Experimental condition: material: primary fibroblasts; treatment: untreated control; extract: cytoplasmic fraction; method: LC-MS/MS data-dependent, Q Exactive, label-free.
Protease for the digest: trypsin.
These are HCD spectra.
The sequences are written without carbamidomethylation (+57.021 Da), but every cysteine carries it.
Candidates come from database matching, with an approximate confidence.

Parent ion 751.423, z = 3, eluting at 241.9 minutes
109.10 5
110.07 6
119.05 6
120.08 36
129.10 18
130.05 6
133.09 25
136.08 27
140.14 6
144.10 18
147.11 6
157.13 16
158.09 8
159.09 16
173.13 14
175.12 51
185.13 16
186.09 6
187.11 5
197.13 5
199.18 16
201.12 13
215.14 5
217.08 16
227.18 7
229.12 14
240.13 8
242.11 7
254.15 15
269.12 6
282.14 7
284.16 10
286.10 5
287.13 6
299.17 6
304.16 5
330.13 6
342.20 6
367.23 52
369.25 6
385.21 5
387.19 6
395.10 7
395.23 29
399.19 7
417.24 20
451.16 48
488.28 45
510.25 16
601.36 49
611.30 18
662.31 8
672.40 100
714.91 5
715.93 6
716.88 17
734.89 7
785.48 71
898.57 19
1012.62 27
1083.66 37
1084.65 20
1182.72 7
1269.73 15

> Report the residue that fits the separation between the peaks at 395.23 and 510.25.
The step is 115.02; aspartate (D) has residue mass 115.03 and matches it.

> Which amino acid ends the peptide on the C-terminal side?
Arginine (R)

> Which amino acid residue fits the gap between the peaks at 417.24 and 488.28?
The observed gap, 71.04, agrees with the residue mass of alanine (A), 71.04.

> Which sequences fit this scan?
{"[Gln->pyro-Glu]-QGLIDTSLTASVANLLAIAIER": "99%"}

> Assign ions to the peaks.
157.13 = int. LA-28; 158.09 = y1-17; 173.13 = int. SL-28; 175.12 = y1; 185.13 = int. LA; 186.09 = int. AN; 187.11 = int. SV; 197.13 = int. LT-18; 199.18 = int. LI-28; 201.12 = int. SL; 215.14 = int. LT; 217.08 = int. DT; 227.18 = int. LI; 229.12 = int. ID; 254.15 = a3; 282.14 = b3; 287.13 = y2-17; 299.17 = int. ANL; 304.16 = y2; 342.20 = int. LID; 367.23 = a4; 369.25 = int. LAIA; 395.23 = b4; 417.24 = y3; 488.28 = y4; 510.25 = b5; 601.36 = y5; 611.30 = b6; 672.40 = y6; 785.48 = y7; 898.57 = y8; 1012.62 = y9; 1083.66 = y10; 1182.72 = y11; 1269.73 = y12

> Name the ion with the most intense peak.
The peak at m/z 672.40 comes from y6, that is, the last 6 residues (AIAIER), charge 1+.

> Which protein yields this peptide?
Lysophosphatidic acid receptor 1 (LPAR1, Q92633), residues 125 to 146.